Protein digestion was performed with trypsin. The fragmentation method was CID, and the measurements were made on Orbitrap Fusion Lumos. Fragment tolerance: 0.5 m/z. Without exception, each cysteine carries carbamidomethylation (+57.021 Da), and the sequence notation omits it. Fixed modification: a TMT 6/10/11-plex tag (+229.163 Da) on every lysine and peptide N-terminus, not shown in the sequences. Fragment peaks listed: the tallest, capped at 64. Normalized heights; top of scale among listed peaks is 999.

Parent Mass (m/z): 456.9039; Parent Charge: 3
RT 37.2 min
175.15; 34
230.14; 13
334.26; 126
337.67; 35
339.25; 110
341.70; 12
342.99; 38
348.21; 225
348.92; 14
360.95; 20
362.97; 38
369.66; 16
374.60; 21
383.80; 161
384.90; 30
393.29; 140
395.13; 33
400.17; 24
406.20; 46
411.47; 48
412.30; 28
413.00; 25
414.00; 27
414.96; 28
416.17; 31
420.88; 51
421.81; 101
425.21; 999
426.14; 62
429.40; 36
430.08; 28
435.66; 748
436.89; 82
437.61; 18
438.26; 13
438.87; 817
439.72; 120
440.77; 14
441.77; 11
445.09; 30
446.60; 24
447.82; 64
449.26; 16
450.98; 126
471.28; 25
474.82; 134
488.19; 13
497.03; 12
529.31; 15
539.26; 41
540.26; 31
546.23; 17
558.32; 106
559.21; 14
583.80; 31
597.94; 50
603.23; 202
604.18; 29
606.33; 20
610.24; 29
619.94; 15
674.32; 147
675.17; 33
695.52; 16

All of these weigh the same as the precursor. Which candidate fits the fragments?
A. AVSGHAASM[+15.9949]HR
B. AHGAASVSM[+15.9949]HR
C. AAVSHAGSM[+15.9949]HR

AAVSHAGSM[+15.9949]HR, candidate C.

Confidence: almost certain
What each peak is:
y1 +R: 175.15
y5: 603.23
y6 +A: 674.32
y6^2: 337.67
y7^2 +H: 406.20
b3 +AAV: 471.28
b4 +S: 558.32
b5^2 +H: 348.21
b6^2 +A: 383.80
b10^2: 597.94
b5-18^2: 339.25
precursor-18^3: 450.98
b4 M+1: 559.21
y5 M+1: 604.18
y6 M+1: 675.17